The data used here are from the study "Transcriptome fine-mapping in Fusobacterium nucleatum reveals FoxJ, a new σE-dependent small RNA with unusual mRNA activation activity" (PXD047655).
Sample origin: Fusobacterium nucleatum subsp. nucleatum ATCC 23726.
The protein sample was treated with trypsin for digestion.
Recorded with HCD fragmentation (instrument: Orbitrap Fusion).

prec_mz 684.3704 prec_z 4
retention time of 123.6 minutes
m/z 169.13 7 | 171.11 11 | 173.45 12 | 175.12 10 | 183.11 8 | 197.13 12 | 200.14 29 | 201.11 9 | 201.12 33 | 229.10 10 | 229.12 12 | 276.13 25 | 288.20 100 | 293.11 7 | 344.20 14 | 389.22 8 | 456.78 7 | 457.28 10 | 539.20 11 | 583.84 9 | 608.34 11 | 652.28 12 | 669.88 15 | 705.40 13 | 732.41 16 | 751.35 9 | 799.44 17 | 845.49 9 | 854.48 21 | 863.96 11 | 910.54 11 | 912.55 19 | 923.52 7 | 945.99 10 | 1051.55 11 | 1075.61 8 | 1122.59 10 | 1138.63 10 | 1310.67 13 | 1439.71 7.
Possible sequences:
1. FQLPVFLYESTATAPNRVSLPDIR	fairly high
Chemical formula: C126H196N32O36
Precursor error: +1.3 ppm
Share of listed intensity explained: 44%
Bonds covered: 11 of 23
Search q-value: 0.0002
From protein: glutamate formimidoyltransferase (ftcD, D5RBK0)
Position in protein: 119-142
Protein's organism: Fusobacterium nucleatum
Measured neutral mass: 2733.452 Da
Annotated peaks: y1 175.12, b2 276.13, y2 288.20, internal PVF 344.20, b3 389.22, internal LPVF 457.28, y10++ 583.84, y12++ 669.88, y13++ 705.40, b6 732.41, y15++ 799.44, b7 845.49, y16++ 863.96